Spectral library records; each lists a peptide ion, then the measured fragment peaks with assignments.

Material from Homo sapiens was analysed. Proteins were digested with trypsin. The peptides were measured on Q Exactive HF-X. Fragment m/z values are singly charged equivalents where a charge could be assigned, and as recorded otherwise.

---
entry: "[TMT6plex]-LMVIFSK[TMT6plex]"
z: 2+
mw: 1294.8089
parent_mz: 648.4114
moz: [102.055,110.071,112.087,120.081,136.076,158.092,169.134,175.119,197.129,230.170,272.135,289.163,315.259,331.218,343.254,376.276,403.205,444.302,463.308,474.295,480.314,532.248,554.257,573.370,574.348,577.366,610.377,676.436,686.450,702.388,723.462,768.353,790.522,817.417,919.470,1040.512,1086.602,1139.695,1295.826,1426.834]
height: [9.6,12.3,10.9,13.8,12.4,10.5,21.5,42.3,9.6,100.0,10.0,10.4,15.9,11.8,38.5,20.9,17.5,13.6,11.7,24.9,66.9,12.5,27.1,13.7,11.0,12.5,16.9,49.7,10.4,25.7,9.2,10.9,14.6,9.5,10.3,10.0,11.0,22.9,34.9,12.6]
annotation: [null,null,null,"imm(F)",null,null,null,null,null,"intact tag",null,null,"a1",null,"b1","y1",null,null,"y2","b2",null,null,null,"b3",null,null,"y3",null,"b4",null,"y4",null,null,null,null,null,null,null,"precursor",null]
Est. probability: 99%

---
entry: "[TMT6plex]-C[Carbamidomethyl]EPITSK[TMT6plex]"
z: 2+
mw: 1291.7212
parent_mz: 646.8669
moz: [110.071,112.050,112.087,158.092,173.150,175.119,176.160,188.159,226.082,230.170,244.093,271.093,272.171,362.206,376.275,390.201,463.308,491.249,519.244,564.356,567.376,579.327,616.297,637.862,677.439,701.383,729.379,774.493,808.344,830.428,885.523,903.535,935.468,1063.564,1073.560,1134.596,1136.603,1194.677,1228.686,1292.725]
height: [5.8,2.9,1.3,1.4,3.9,8.6,2.1,1.8,1.9,37.1,1.9,1.3,3.6,6.9,10.8,13.5,7.3,11.7,21.3,10.4,1.6,2.3,2.7,1.7,1.4,2.7,4.4,24.1,1.5,2.3,1.4,3.6,1.8,3.8,2.7,6.3,37.0,1.8,16.6,100.0]
annotation: [null,null,null,null,null,null,null,null,null,"intact tag",null,null,null,"a1","y1","b1","y2","a2","b2","y3",null,null,"b3","precursor-H2O++","y4","a4","b4","y5",null,"b5","y6-H2O","y6",null,null,null,null,null,null,null,"precursor"]
Est. probability: 99%